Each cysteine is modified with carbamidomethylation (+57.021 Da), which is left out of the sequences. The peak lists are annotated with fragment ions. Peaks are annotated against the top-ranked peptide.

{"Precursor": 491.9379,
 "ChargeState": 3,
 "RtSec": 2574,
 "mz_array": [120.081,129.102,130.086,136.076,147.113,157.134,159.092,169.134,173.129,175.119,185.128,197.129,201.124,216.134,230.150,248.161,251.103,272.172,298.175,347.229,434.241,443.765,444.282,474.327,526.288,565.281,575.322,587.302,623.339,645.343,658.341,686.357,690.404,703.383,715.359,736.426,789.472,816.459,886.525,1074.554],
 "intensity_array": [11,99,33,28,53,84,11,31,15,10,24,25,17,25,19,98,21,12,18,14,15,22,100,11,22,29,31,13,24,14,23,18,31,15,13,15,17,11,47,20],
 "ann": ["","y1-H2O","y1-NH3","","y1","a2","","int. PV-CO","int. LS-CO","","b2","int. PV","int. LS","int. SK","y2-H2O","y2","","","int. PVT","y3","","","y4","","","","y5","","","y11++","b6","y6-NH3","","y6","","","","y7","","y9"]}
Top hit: ALSKEELQMPVTK [99%]
Backbone bonds with an ion: 9 of 12; Protein's organism: Homo sapiens

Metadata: Organism: Homo sapiens. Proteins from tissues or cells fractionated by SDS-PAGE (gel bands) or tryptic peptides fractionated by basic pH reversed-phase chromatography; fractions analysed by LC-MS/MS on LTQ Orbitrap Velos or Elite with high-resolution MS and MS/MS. Experimental condition: clinical group: histologically normal; time: adult; material: testis; extract: basic reversed-phase peptide fractionation; method: basic reversed-phase fractionation, LTQ Orbitrap Elite; fraction: 06. Protein cleavage by trypsin. The fragmentation method was HCD.